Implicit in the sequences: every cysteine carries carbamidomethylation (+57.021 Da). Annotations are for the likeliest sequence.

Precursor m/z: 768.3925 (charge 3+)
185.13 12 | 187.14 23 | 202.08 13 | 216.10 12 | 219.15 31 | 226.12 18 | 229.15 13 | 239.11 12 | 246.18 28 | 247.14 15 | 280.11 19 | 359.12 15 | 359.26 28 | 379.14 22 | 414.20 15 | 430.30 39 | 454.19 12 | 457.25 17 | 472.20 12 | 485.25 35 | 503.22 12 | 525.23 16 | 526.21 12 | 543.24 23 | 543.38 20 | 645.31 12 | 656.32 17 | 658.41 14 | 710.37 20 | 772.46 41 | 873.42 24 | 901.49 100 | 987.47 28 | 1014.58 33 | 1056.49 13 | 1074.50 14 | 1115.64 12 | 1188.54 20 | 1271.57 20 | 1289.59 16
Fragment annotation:
185.13 → int IA
202.08 → int NS
216.10 → int NT
219.15 → a2
226.12 → int PQ
229.15 → y2-NH3
239.11 → int TH
246.18 → y2
247.14 → b2
359.12 → int END
359.26 → y3
414.20 → int NDIA
430.30 → y4
457.25 → a4
472.20 → int IEND
485.25 → b4
503.22 → int PQYN
543.38 → y5
645.31 → b11++
658.41 → y6
710.37 → b6
772.46 → y7
873.42 → b7
901.49 → y8
987.47 → b8
1014.58 → y9
1056.49 → b9-H2O
1074.50 → b9
1115.64 → y10
1188.54 → b10
1271.57 → b11-H2O
1289.59 → b11
Proposed peptide: VFTHPQYNSNTIENDIALVK
How sure: 99%
Not ruled out: none
Modifications: none
Elemental formula: C103H159N27O33
Theoretical neutral mass: 2302.1594 Da
Matched intensity: 83%
Bond coverage: 15 of 19
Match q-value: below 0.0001
From protein: chymotrypsin (ctrb.3, Q561U4)
Position in protein: 108-127
Protein's organism: Danio rerio
Residues whose order the peaks leave open: V1-F2, T3-H4, P5-Q6, V19-K20

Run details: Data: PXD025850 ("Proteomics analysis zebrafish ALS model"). Species sampled: Danio rerio. Sample details: material: whole larvae; time: 6 days post fertilization. The peptides come from proteins digested with trypsin. Recorded on Q Exactive.